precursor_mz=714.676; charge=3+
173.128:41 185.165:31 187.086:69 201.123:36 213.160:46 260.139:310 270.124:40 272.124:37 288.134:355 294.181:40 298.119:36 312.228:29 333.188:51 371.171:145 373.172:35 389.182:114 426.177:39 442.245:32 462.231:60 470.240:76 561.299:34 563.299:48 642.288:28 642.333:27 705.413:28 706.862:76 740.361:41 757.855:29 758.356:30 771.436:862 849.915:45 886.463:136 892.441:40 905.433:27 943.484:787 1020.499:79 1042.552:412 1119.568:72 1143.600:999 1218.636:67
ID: EWQALSNDHHLAPFSDFK (uncertain, 60%); or anything else (uncertain, 40%)
Annotation: 288.134 a_2, 294.181 y_2, 298.119 b_2-H2O, 426.177 b_3-H2O, 740.361 y_6, 757.855 y_13++, 758.356 y_13++ isotope, 849.915 y_15++, 905.433 y_16-NH3++

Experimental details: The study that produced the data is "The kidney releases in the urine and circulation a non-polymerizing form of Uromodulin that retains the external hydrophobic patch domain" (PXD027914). Conditions of this sample: organism: Homo sapiens; method: Orbitrap Fusion Lumos, trypsin digest, EThcD. Cleavage enzyme: trypsin. Fragmentation used: HCD.